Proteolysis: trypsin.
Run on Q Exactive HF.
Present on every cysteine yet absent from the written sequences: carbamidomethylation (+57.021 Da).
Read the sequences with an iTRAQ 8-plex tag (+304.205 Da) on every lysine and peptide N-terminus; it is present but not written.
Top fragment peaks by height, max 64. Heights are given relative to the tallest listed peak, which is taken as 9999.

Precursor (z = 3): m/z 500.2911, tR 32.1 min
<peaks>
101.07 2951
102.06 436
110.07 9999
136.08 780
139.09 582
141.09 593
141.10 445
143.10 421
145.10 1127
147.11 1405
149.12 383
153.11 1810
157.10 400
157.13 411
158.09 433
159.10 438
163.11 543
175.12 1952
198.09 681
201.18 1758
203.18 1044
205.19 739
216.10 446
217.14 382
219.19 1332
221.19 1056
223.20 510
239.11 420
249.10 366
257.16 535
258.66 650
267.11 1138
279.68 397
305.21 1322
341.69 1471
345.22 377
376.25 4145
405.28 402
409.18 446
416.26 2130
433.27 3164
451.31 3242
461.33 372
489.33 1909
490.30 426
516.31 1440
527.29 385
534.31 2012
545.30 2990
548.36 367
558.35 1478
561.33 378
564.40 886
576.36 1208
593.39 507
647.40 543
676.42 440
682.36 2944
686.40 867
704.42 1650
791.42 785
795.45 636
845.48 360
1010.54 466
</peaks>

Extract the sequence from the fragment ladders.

Precursor: m/z 500.2911; charge: 3+; neutral mass: 1497.851 Da.

y ladder, starting at 19.018 for water plus a proton, read from the C-terminus:
y1 175.12: +156.10 = R
y3 345.22: +170.10 = a gap (could be A + V, or G + L/I, in either order)
y4 416.26: +71.04 = A
y5 545.30: +129.04 = E
y6 682.36: +137.06 = H
y7 795.45: +113.09 = L/I
y9 1010.54: +215.09 = a gap (could be N + T, or Q + S, in either order)
Step from the last y ion to MH+: 488.32 = a gap (could be A + L/I, after taking off the terminal +304.21, in either order)

With a proton (1.007) as the starting point, the b ladder from the N-terminus reads:
b1 376.25: +375.24 = A with the terminal +304.21
b2 489.33: +113.08 = L/I
b3 576.36: +87.03 = S
b4 704.42: +128.06 = Q

Result: ALSQLHEA[170.10 Da]R, incomplete where a mass is shown. L is written for L/I.

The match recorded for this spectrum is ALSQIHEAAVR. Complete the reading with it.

Gap 170.10 -> AV (170.106)
Calculated mass 1497.857 Da; observed 1497.851 Da.

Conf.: confident
Labelled peaks: 175.12 [y1], 345.22 [y3], 416.26 [y4], 545.30 [y5], 682.36 [y6], 341.69 [y6++], 795.45 [y7], 1010.54 [y9], 376.25 [b1], 489.33 [b2], 576.36 [b3], 704.42 [b4], 158.09 [y1-NH3], 257.16 [y2-NH3], 527.29 [y5-H2O], 558.35 [b3-H2O], 461.33 [a2], 198.09 [int(SQ-H2O)], 216.10 [int(SQ)], 239.11 [int(HE-CO)], 249.10 [int(HE-H2O)], 267.11 [int(HE)], 409.18 [int(HEAA)], 101.07 [immonium Q], 102.06 [immonium E], 110.07 [immonium H]